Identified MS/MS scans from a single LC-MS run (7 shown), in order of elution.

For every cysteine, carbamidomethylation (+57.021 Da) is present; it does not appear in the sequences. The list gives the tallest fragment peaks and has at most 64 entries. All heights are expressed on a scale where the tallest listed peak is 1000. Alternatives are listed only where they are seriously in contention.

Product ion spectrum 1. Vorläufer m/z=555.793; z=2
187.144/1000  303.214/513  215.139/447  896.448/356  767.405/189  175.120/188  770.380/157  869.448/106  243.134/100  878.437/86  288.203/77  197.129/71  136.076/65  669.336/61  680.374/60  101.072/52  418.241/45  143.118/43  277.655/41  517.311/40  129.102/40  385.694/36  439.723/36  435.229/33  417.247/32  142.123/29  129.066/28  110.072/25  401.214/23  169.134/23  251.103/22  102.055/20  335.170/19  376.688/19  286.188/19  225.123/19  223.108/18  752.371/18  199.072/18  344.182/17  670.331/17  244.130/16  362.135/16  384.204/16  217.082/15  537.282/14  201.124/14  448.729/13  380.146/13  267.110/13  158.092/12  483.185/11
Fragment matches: 175.120 y1 +R | 303.214 y2 +K | 418.241 y3 +D | 517.311 y4 +V | 680.374 y5 +Y | 767.405 y6 +S | 384.204 y6^2 | 896.448 y7 +E | 448.729 y7^2 | 215.139 b2 +TI | 344.182 b3 +E | 158.092 y1-NH3 | 286.188 y2-NH3 | 401.214 y3-NH3 | 878.437 y7-H2O | 439.723 y7-H2O^2 | 197.129 b2-H2O | 187.144 a2 | 199.072 int(ES-H2O) | 217.082 int(ES) | 223.108 int(SY-CO) | 244.130 int(DK) | 251.103 int(SY) | 362.135 int(ESY-H2O) | 380.146 int(ESY) | 102.055 E immonium | 136.076 Y immonium
Match: TIESYVDKR [firm]
Theoretical neutral mass: 1109.5717 Da; Order not fixed by the main ion series: T1-I2
Likely interfering peptide: EIVTDHELR [z=2] - 243.134 b2 | 288.203 y2 | 417.247 y3 | 669.336 y5 | 770.380 y6 | 869.448 y7

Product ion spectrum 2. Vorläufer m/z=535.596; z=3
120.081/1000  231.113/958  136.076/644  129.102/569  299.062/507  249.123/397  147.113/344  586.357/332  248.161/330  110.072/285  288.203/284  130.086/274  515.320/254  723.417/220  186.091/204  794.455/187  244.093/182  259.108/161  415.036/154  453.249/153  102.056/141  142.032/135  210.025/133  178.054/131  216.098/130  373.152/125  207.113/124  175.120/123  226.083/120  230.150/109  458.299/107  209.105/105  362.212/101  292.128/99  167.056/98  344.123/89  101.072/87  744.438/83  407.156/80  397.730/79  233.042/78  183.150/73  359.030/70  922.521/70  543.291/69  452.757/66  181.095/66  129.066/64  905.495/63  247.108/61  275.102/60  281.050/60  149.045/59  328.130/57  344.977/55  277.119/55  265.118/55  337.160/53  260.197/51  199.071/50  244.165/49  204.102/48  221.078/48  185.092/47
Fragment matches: 147.113 y1 +K | 248.161 y2 +T | 458.299 y4 +PI | 515.320 y5 +G | 586.357 y6 +A | 723.417 y7 +H | 362.212 y7^2 | 794.455 y8 +A | 397.730 y8^2 | 922.521 y9 +Q | 543.291 y10^2 +Y | 277.119 b2 +EF | 129.102 y1-H2O | 130.086 y1-NH3 | 230.150 y2-H2O | 905.495 y9-NH3 | 452.757 y9-H2O^2 | 453.249 y9-NH3^2 | 259.108 b2-H2O | 373.152 b3-H2O | 102.056 a1 | 249.123 a2 | 129.066 int(AG) | 209.105 int(AH) | 216.098 int(NE-CO) | 226.083 int(NE-H2O) | 244.093 int(NE) | 292.128 int(YQ) | 337.160 int(QAH) | 407.156 int(NEY) | 101.072 Q immonium | 110.072 H immonium | 120.081 F immonium | 136.076 Y immonium
Match: EFNEYQAHAGPITK [firm]
Theoretical neutral mass: 1603.7631 Da; Taxon: Homo sapiens; Order not fixed by the main ion series: E1-F2, N3-E4, P11-I12

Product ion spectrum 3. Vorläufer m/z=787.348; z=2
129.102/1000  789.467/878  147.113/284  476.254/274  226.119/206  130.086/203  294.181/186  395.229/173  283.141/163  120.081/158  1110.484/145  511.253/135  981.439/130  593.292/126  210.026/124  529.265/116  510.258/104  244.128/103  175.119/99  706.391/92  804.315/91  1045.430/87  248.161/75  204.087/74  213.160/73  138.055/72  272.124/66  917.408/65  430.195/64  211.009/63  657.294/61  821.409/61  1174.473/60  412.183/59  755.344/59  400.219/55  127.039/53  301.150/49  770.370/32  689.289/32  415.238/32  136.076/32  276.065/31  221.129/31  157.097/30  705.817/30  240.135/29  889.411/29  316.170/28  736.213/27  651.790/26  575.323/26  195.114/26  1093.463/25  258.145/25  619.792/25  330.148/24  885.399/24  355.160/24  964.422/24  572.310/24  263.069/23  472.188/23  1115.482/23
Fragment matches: 147.113 y1 +K | 294.181 y2 +F | 395.229 y3 +T | 510.258 y4 +D | 657.294 y5 +M[Oxidation] | 770.370 y6 +I | 885.399 y7 +D | 1045.430 y8 +C | 1174.473 y9 +E | 651.790 y10^2 +K | 157.097 b2 +VG | 272.124 b3 +D | 400.219 b4 +K | 529.265 b5 +E | 689.289 b6 +C | 804.315 b7 +D | 917.408 b8 +I | 130.086 y1-NH3 | 593.292 y5-CH4SO | 821.409 y7-CH4SO | 981.439 y8-CH4SO | 1110.484 y9-CH4SO | 619.792 y10-CH4SO^2 | 511.253 b5-H2O | 129.102 a2 | 244.128 a3 | 889.411 a8 | 755.344 precursor-CH4SO^2 | 240.135 int(KE-H2O) | 258.145 int(KE) | 263.069 int(M[Oxidation]D) | 276.065 int(CD) | 301.150 int(GDK) | 430.195 int(GDKE) | 120.081 F immonium
Match: VGDKECDIM[Oxidation]DTFK [firm]
Theoretical neutral mass: 1572.6800 Da; Taxon: Homo sapiens; Order not fixed by the main ion series: V1-G2

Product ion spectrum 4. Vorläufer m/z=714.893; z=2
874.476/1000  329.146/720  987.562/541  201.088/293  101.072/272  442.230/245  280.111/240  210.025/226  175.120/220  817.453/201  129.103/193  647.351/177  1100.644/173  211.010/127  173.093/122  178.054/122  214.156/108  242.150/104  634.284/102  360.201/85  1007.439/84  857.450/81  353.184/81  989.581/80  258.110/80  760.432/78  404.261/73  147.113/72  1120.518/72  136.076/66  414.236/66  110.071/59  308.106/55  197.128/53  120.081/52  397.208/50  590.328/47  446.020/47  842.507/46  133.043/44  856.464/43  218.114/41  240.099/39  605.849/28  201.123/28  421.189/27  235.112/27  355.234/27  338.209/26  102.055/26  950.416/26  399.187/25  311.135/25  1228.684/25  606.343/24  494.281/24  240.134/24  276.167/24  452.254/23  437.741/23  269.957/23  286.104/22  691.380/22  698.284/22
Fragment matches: 175.120 y1 +R | 276.167 y2 +T | 404.261 y3 +K | 590.328 y5 +GE | 647.351 y6 +G | 760.432 y7 +L | 817.453 y8 +G | 874.476 y9 +G | 437.741 y9^2 | 987.562 y10 +I | 494.281 y10^2 | 1100.644 y11 +L | 201.088 b2 +AE | 329.146 b3 +Q | 442.230 b4 +L | 856.464 y9-H2O | 857.450 y9-NH3 | 605.849 y12-H2O^2 | 606.343 y12-NH3^2 | 311.135 b3-H2O | 173.093 a2 | 414.236 a4 | 214.156 int(QL-CO) | 240.099 int(EQ-H2O) | 242.150 int(QL) | 258.110 int(EQ) | 355.234 int(QLI) | 101.072 Q immonium | 102.055 E immonium
Match: AEQLIGGLGGEKTR [firm]
Theoretical neutral mass: 1427.7732 Da; Taxon: Homo sapiens; Order not fixed by the main ion series: A1-E2, G10-E11

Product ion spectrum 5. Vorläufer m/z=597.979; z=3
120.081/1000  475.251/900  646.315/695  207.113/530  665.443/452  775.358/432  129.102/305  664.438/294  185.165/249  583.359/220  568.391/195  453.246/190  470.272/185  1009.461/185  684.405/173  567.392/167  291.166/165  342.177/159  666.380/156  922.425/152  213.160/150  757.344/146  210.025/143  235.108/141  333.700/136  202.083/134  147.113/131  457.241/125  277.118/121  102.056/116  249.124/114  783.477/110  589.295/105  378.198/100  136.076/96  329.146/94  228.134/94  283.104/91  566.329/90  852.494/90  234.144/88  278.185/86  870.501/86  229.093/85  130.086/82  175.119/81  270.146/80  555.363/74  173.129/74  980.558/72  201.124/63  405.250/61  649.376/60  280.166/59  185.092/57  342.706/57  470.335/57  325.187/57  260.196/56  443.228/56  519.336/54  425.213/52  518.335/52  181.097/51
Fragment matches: 147.113 y1 +K | 234.144 y2 +S | 291.166 y3 +G | 378.198 y4 +S | 475.251 y5 +P | 589.295 y6 +N | 646.315 y7 +G | 775.358 y8 +E | 922.425 y9 +F | 1009.461 y10 +S | 470.272 b4 | 583.359 b5 +I | 684.405 b6 +T | 342.706 b6^2 | 783.477 b7 +V | 870.501 b8 +S | 129.102 y1-H2O | 130.086 y1-NH3 | 457.241 y5-H2O | 757.344 y8-H2O | 453.246 b4-NH3 | 566.329 b5-NH3 | 333.700 b6-H2O^2 | 852.494 b8-H2O | 555.363 a5 | 173.129 int(TV-CO) | 185.092 int(PS) | 201.124 int(TV) | 207.113 int(SF-CO) | 228.134 int(IN) | 229.093 int(NN) | 235.108 int(SF) | 249.124 int(FE-CO) | 277.118 int(FE) | 329.146 int(PSGS) | 342.177 int(INN) | 443.228 int(NNIT) | 102.056 E immonium | 120.081 F immonium
Match: KINNITVSFEGNPSGSK [firm]
Theoretical neutral mass: 1790.9163 Da; Taxon: Homo sapiens; Order not fixed by the main ion series: K1-N4

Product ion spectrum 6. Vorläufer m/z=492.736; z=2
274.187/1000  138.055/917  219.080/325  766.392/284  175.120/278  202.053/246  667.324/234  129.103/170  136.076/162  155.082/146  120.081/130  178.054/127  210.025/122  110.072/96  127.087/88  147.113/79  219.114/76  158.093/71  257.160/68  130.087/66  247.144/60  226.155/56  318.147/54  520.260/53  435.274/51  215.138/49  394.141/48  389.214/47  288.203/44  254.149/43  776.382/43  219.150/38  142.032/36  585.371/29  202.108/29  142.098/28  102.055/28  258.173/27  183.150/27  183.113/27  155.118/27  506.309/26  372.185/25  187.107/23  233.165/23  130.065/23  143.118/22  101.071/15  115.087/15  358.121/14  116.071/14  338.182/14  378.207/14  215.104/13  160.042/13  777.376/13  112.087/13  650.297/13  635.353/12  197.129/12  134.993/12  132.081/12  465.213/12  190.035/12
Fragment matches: 175.120 y1 +R | 274.187 y2 +V | 389.214 y3 +D | 520.260 y4 +M | 667.324 y5 +F | 766.392 y6 +V | 219.080 b2 +AM[Oxidation] | 318.147 b3 +V | 465.213 b4 +F | 158.093 y1-NH3 | 257.160 y2-NH3 | 372.185 y3-NH3 | 650.297 y5-NH3 | 155.082 b2-CH4SO | 254.149 b3-CH4SO | 187.107 int(DV-CO) | 215.104 int(DV) | 219.150 int(VF-CO) | 247.144 int(VF) | 394.141 int(FMD) | 112.087 R-NH3 immonium | 120.081 F immonium
Match: AM[Oxidation]VFMDVR [firm]
Theoretical neutral mass: 983.4569 Da; Taxon: Homo sapiens; Order not fixed by the main ion series: A1-M2

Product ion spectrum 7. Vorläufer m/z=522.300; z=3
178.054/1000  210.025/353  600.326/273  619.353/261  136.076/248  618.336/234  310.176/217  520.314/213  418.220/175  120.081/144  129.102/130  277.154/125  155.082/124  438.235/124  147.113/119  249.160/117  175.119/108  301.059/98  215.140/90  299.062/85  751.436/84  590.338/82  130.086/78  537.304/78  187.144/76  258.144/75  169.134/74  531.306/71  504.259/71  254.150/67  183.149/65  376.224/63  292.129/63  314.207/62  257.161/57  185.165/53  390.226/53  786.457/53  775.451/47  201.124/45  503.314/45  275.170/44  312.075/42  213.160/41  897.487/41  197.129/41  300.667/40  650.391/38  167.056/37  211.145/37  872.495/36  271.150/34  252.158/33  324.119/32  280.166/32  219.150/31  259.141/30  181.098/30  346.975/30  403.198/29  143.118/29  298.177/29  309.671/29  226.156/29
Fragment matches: 147.113 y1 +K | 275.170 y2 +Q | 438.235 y3 +Y | 537.304 y4 +V | 650.391 y5 +L | 751.436 y6 +T | 376.224 y6^2 | 271.150 b2 +RN | 418.220 b3 +F | 531.306 b4 +I | 618.336 b5 +S | 309.671 b5^2 | 129.102 y1-H2O | 130.086 y1-NH3 | 257.161 y2-H2O | 258.144 y2-NH3 | 600.326 b5-H2O | 300.667 b5-H2O^2 | 897.487 b8-H2O | 390.226 a3 | 590.338 a5 | 280.166 int(ISP-H2O) | 298.177 int(ISP) | 314.207 int(VTL) | 120.081 F immonium | 136.076 Y immonium
Match: RNFISPVTLVYQK [firm]
Theoretical neutral mass: 1563.8773 Da; Taxon: Homo sapiens; Order not fixed by the main ion series: R1-N2, P6-V7

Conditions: Material from Homo sapiens was analysed. Sample details: material: ejaculated spermatozoa. Cleavage enzyme: trypsin. Fragmentation was carried out by HCD.